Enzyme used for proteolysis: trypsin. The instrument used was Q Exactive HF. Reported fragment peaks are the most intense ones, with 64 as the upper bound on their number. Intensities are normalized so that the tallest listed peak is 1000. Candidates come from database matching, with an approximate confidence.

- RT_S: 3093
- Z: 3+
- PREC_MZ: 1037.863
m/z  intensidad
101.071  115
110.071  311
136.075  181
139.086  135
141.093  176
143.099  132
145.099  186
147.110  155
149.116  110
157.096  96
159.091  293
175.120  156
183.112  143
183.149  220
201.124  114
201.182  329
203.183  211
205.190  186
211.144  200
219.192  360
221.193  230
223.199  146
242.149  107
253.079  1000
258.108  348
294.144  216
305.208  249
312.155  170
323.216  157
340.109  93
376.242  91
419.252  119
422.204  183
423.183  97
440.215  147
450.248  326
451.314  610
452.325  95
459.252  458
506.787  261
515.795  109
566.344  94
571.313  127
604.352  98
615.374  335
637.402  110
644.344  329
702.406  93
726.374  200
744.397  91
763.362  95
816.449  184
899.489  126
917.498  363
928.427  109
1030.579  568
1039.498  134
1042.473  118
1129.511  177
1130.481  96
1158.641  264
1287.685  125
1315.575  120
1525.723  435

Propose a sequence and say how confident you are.
(itraq8)-GGPVSNTLQEVTVPIWSNSDC(cam)DK(itraq8) - near certain, 99%

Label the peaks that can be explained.
451.31,y1
1030.58,b8
1525.72,y10
917.50,b7
615.37,b4
159.09,Imm-W
1158.64,b9
726.37,y3
816.45,b6
1129.51,y7
899.49,b7-H2O
1287.69,b10
1315.58,y8
419.25,b2
1042.47,y6
101.07,Imm-Q
928.43,y5
763.36,y10^2
566.34,y2
702.41,b5

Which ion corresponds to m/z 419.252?
m/z 419.252 corresponds to b2, i.e. the first 2 residues (GG), charge 1+.

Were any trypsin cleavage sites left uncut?
None present.

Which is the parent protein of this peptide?
Prophenoloxidase activating enzyme (ppae, K7WDM8), residues 363 to 385.